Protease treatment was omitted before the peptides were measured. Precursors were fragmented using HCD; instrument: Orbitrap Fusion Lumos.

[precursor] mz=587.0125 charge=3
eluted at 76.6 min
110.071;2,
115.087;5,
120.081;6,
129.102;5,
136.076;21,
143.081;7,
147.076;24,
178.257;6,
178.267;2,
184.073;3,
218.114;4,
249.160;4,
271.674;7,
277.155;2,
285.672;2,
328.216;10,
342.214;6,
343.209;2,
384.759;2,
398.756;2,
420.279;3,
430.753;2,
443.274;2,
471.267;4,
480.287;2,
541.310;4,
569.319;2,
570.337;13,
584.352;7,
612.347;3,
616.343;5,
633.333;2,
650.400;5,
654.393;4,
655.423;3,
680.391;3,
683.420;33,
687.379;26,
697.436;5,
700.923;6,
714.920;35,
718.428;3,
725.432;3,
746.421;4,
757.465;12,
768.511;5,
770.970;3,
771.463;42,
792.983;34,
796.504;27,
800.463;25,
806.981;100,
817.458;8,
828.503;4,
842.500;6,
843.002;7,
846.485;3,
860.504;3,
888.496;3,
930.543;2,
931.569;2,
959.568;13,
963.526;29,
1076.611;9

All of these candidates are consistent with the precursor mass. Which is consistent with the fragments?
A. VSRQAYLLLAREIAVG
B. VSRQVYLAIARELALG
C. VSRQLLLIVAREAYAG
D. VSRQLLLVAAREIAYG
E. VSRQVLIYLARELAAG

E = VSRQVLIYLARELAAG. b and y ions matched in the spectrum: 4 for A, 6 for B, 7 for C, 5 for D and 22 for E.

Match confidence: firm
Fragment assignments:
m/z 147.08: y(2)
m/z 218.11: y(3)
m/z 616.34: y(6)
m/z 687.38: y(7)
m/z 800.46: y(8)
m/z 963.53: y(9)
m/z 1076.61: y(10)
m/z 343.21: b(3)
m/z 471.27: b(4)
m/z 570.34: b(5)
m/z 285.67: b(5)^2
m/z 683.42: b(6)
m/z 342.21: b(6)^2
m/z 796.50: b(7)
m/z 398.76: b(7)^2
m/z 959.57: b(8)
m/z 480.29: b(8)^2
m/z 650.40: b(11)^2
m/z 714.92: b(12)^2
m/z 771.46: b(13)^2
m/z 806.98: b(14)^2
m/z 842.50: b(15)^2
m/z 443.27: a(4)
m/z 655.42: a(6)
m/z 768.51: a(7)
m/z 931.57: a(8)
m/z 115.09: AA-CO internal
m/z 143.08: AA internal
m/z 249.16: IY-CO internal
m/z 277.16: IY internal
m/z 136.08: immonium Y
m/z 843.00: b(15)^2+i